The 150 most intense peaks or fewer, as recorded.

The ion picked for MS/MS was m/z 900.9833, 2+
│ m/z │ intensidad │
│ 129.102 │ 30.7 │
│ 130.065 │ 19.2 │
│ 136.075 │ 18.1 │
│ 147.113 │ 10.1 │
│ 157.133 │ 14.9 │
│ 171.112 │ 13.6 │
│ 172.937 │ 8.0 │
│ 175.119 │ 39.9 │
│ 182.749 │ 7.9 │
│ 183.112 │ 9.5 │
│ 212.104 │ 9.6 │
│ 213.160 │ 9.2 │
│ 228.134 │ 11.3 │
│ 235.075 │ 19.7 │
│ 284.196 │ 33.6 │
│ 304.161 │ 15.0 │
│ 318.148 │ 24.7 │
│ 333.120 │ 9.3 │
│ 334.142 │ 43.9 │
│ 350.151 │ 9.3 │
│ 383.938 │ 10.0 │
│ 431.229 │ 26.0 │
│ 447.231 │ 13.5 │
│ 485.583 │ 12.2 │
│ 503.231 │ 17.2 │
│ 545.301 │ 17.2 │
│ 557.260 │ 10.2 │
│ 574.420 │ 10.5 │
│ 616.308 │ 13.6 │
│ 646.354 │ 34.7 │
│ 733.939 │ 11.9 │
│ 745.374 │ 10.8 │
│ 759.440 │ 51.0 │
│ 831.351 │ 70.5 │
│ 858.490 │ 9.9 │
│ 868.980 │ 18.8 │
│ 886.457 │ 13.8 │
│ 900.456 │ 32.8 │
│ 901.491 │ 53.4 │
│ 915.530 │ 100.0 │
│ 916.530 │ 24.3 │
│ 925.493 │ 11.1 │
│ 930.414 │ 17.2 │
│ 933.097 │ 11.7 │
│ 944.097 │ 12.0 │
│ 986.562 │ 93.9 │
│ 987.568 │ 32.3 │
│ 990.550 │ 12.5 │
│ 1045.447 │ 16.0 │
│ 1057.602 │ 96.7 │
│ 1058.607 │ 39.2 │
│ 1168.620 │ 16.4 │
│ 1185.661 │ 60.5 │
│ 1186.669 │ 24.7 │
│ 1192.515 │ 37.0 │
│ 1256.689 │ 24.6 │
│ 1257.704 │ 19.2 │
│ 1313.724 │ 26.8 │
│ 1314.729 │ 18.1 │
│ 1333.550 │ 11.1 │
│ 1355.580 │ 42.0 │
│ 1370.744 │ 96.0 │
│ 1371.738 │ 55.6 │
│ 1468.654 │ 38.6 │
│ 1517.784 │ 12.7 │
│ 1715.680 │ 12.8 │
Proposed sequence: IGIM(+15.99)GGAQAAGVLTQIER
Chance of being right: 99%
Other candidates: nothing close
Elemental formula: C76H133N23O25S | Matched intensity: 59% | Backbone bonds with an ion: 14 of 17 | Order not fixed by the main ion series: I1-G2, G6-A7, Q15-I16
Peak identities:
175.119 y1
304.161 y2
545.301 y4
646.354 y5
759.440 y6
858.490 y7
915.530 y8
986.562 y9
1057.602 y10
1185.661 y11
1313.724 y13
1370.744 y14
1517.784 y15
171.112 b2
284.196 b3
431.229 b4
616.308 b7
886.457 b10
1256.689 b14
1168.620 y11-NH3
213.160 internal VL
228.134 internal AGV
318.148 internal GIM(+15.99)
916.530 y8 isotope
987.568 y9 isotope
1058.607 y10 isotope
1186.669 y11 isotope
1314.729 y13 isotope
1371.738 y14 isotope
Apparently also in the isolation window: M(+15.99)SVLYFDVPEGDEER/2 at m/z 901.40, with b2 235.075, b3 334.142, b4 447.231, y7 831.351, y8 930.414, y9 1045.447, y10 1192.515, y11 1355.580, y12 1468.654

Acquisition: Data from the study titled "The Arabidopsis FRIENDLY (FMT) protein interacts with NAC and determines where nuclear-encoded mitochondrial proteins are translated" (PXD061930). Sample organism: Arabidopsis thaliana. The sample: material: seedlings; time: 8 days growth, 6 h biotin labelling; medium: liquid medium; extract: streptavidin-purified biotinylated proteins, on-bead trypsin digest. The protease used was trypsin. Instrument = Q Exactive Plus.